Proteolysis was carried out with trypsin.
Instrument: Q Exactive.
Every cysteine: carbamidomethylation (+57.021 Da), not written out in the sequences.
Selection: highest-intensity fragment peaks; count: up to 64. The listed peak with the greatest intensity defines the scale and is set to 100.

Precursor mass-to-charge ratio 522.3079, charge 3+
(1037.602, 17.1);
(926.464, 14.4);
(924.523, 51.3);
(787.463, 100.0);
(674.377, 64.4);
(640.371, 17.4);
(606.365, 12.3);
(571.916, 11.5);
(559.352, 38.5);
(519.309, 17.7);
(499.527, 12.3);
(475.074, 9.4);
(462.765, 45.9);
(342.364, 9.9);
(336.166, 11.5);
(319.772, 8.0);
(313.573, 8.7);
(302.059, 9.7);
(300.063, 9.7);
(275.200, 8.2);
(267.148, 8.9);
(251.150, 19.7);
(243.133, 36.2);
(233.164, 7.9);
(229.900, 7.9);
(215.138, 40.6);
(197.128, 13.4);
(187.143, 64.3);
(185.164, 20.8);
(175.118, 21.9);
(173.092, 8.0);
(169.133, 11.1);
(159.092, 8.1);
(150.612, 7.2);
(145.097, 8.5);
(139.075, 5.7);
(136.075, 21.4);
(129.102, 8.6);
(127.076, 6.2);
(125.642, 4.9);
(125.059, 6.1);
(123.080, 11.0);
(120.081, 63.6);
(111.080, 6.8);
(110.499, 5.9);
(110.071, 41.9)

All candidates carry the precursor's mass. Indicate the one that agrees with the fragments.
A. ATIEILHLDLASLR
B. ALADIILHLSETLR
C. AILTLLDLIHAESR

ATIEILHLDLASLR, labeled A.

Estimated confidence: firm, 99%
Assigned peaks:
- 175.118: y_1
- 559.352: y_5
- 674.377: y_6
- 787.463: y_7
- 924.523: y_8
- 462.765: y_8(2+)
- 1037.602: y_9
- 519.309: y_9(2+)
- 640.371: y_11(2+)
- 173.092: b_2
- 145.097: a_2
- 187.143: int TI-28
- 197.128: int TI-18
- 215.138: int TI
- 243.133: int IE
- 251.150: int LH
- 110.071: Imm-H